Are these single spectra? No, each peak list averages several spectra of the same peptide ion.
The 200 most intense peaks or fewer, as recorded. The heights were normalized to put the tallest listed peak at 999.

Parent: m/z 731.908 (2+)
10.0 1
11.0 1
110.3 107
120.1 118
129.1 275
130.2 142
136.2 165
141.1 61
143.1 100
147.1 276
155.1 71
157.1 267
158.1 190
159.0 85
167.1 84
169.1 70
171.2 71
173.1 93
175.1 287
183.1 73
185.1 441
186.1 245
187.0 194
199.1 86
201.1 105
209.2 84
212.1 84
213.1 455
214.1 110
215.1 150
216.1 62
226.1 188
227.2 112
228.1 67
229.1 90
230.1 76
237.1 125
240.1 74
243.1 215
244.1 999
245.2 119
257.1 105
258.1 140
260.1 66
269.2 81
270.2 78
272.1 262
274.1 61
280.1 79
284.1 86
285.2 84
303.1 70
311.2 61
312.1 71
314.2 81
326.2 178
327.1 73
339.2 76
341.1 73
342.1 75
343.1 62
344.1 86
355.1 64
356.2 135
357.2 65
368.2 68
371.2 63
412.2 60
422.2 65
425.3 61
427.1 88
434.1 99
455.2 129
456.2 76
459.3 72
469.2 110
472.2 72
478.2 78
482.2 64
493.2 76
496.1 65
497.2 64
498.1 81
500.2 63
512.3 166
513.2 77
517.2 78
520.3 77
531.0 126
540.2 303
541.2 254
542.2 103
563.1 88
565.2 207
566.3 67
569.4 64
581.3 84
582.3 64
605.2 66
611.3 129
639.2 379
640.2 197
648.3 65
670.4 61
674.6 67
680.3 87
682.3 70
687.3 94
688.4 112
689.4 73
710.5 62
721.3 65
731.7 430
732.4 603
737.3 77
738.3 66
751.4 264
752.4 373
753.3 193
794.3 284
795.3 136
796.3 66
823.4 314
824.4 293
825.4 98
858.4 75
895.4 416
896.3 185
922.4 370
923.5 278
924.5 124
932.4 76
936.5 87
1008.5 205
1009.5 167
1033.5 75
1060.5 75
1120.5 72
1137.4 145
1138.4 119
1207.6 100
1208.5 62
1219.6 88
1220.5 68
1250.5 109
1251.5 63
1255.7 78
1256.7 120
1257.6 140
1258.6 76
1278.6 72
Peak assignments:
* 147.1 = y1
* 541.2 = y5
* 356.2 = y7^2+
* 824.4 = y8
* 1060.5 = y10
* 531.0 = y10^2+
* 143.1 = b2
* 272.1 = b3
* 540.2 = b5
* 639.2 = b6
* 752.4 = b7
* 823.4 = b8
* 922.4 = b9
* 1219.6 = b12
* 129.1 = y1-H2O
* 226.1 = y2-H2O
* 339.2 = y3-H2O
* 512.3 = a5
* 611.3 = a6
* 244.1 = y2 or a3
* 542.2 = y5 13C
* 640.2 = b6 13C
* 753.3 = b7 13C
* 825.4 = y8 13C
* 1220.5 = b12 13C
Putative peptide: AAEMHVIAVPSIPK
ID confidence: almost certain
Also possible: n/a
Formula: C66H111N17O18S; Theoretical neutral mass: 1461.8014 Da

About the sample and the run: The sample analysed here came from Zea mays. The fragments were produced by HCD. Fragment masses are of low resolution, good to about 0.5 m/z.